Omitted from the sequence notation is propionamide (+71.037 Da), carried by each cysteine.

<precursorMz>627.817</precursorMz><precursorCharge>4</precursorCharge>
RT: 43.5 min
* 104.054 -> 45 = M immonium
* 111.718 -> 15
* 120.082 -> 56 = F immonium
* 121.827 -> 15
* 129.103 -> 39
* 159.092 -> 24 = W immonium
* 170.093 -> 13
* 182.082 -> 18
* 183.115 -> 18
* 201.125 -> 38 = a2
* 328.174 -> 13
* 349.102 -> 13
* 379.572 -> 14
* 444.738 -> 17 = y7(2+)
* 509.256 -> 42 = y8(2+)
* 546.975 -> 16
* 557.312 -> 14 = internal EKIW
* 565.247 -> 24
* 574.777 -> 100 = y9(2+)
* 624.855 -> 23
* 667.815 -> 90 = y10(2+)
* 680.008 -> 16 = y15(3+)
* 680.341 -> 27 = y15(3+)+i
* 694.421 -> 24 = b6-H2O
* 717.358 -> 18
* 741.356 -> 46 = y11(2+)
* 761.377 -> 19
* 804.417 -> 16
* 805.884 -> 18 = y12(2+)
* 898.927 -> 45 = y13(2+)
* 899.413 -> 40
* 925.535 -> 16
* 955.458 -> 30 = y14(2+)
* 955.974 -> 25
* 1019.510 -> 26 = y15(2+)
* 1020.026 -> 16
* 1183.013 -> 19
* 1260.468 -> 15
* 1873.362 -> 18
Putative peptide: EVIEKIWEFWMEEGKNRER
Chance of being right: 0.99
Mods: none
Molecular formula: C113H170N30O33S
Explained intensity: 61%
Cleavages seen: 9 of 18
Protein match: Dissimilatory-type sulfite reductase subunit alpha (dsrA, A0A6N7IRH1)
Residues: 395-413

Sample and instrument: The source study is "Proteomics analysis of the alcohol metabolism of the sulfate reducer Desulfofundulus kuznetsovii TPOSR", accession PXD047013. Species sampled: Desulfofundulus sp. TPOSR. Sample details: strain: TPOSR (DSM 110707); genome: GCF_011393055.1; material: cells; treatment: lactate (20 mM) as electron donor; time: mid-exponential phase. Enzyme used for proteolysis: trypsin. For these measurements the instrument was Orbitrap Exploris 480 and fragmentation was done by HCD.